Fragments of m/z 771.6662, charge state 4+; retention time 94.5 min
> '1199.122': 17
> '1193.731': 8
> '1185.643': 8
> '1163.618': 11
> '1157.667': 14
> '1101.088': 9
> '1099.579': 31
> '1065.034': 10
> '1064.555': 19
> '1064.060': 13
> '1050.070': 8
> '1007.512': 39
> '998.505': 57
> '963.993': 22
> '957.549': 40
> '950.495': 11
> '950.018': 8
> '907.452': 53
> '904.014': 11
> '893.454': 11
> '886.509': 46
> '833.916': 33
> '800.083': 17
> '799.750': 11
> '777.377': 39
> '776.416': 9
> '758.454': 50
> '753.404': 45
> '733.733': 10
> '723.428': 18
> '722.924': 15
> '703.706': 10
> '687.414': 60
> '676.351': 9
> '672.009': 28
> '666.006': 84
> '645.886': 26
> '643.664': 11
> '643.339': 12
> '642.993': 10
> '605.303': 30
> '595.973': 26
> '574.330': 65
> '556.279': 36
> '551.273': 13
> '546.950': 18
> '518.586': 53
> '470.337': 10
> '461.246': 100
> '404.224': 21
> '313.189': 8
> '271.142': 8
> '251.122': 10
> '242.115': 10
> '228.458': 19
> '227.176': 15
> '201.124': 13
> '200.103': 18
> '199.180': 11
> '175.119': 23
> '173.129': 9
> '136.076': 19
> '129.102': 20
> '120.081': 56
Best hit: SPVFRRDGADIHSDLFISIAQALLGGTAR
How sure: 0.99
Runners-up: -
Backbone bonds with an ion: 15 of 28
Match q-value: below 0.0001
From protein: DnaJ homolog subfamily A member 3, mitochondrial (DNAJA3, Q96EY1)
Position in protein: 336-364
Taxon: Homo sapiens
Explained peaks: 120.081 -> Imm-F, 173.129 -> int IS-CO, 175.119 -> y1, 199.180 -> int LL-CO, 200.103 -> int AQ, 201.124 -> int IS, 227.176 -> int LL, 271.142 -> int AQA, 313.189 -> int IAQ, 404.224 -> y4, 461.246 -> y5, 518.586 -> b14 3+, 551.273 -> b10 2+, 556.279 -> b15 3+, 574.330 -> y6, 605.303 -> b16 3+, 642.993 -> b17 3+, 672.009 -> b18 3+, 676.351 -> b12 2+, 687.414 -> y7, 758.454 -> y8, 777.377 -> b14 2+, 799.750 -> b22 3+, 800.083 -> b22 3+ isotope, 833.916 -> b15 2+, 886.509 -> y9, 907.452 -> b16 2+, 957.549 -> y10, 963.993 -> b17 2+, 998.505 -> b18-H2O 2+, 1007.512 -> b18 2+, 1064.060 -> b19 2+, 1064.555 -> b19 2+ isotope, 1099.579 -> b20 2+, 1157.667 -> y12, 1199.122 -> b22 2+

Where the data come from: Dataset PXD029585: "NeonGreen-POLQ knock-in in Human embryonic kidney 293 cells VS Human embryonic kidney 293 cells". Organism: Homo sapiens. Conditions of this sample: strain: HEK-293T; material: nuclear extract; extract: mNeonGreen-Trap immunoprecipitation. Digest: trypsin. The fragmentation method was HCD, and the measurements were made on Orbitrap Exploris 480.